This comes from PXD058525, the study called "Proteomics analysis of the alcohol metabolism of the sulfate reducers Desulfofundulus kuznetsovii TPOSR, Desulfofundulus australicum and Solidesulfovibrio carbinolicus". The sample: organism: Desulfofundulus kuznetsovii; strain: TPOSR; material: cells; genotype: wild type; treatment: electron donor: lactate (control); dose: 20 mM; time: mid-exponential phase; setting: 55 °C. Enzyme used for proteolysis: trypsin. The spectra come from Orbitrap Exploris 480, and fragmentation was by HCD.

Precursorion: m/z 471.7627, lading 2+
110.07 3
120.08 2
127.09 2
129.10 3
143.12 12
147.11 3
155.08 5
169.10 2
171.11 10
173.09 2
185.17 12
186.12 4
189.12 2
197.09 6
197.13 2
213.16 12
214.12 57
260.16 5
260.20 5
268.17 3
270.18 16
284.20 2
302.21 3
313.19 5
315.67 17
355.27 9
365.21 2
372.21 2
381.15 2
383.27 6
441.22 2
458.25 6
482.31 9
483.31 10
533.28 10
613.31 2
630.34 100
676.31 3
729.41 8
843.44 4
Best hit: VNVPGFRPG (firm, 99%)
Modifications: none
Elemental formula: C43H67N13O11
Theoretical neutral mass: 941.5083 Da
Mass error: +2.7 ppm
Explained intensity: 63%
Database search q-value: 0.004
Residues whose order the peaks leave open: G5-R7, P8-G9
Fragment ions: 173.09 = y2, 533.28 = y5, 630.34 = y6, 315.67 = y6 2+, 729.41 = y7, 365.21 = y7 2+, 843.44 = y8, 214.12 = b2, 313.19 = b3, 155.08 = y2-H2O, 458.25 = y4-H2O, 613.31 = y6-NH3, 197.09 = b2-NH3, 186.12 = a2, 197.13 = int VP, 120.08 = immonium F